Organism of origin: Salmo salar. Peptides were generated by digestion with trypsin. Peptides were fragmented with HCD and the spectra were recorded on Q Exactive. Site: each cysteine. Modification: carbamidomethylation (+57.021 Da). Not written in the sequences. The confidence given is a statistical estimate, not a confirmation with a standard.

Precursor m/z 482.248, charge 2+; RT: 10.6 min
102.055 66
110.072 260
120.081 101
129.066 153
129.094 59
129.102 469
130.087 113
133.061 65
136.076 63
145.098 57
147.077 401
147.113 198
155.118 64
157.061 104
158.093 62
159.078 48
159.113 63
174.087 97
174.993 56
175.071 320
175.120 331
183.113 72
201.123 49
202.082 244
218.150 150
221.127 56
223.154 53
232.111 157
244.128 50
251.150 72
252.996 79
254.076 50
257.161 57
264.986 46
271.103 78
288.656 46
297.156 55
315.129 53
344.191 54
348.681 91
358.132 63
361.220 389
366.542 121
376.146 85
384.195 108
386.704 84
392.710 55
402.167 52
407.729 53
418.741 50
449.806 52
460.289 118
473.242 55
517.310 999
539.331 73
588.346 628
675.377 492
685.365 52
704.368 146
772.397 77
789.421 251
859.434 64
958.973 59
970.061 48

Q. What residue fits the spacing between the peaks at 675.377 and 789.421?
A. The peaks are 114.044 apart, matching asparagine (N) with residue mass 114.043.

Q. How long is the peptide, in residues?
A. 10 residues.

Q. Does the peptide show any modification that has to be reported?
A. No.

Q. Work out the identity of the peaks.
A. 175.120: y1, 361.220: y3, 460.289: y4, 517.310: y5, 588.346: y6, 675.377: y7, 789.421: y8, 175.071: b2, 376.146: b4, 158.093: y1-NH3, 257.161: y2-NH3, 344.191: y3-NH3, 772.397: y8-NH3, 386.704: y8-NH3++, 859.434: y9-NH3, 157.061: b2-H2O, 271.103: b3-H2O, 358.132: b4-H2O, 147.077: a2, 473.242: p-H2O++, 129.066: int AG, 159.078: int SA, 174.087: int SN-CO, 202.082: int SN, 244.128: int GVS

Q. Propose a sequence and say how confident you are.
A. SSNSAGVSVR
Conf.: 0.99

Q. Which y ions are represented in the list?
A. y1, y3, y4, y5, y6, y7 and y8.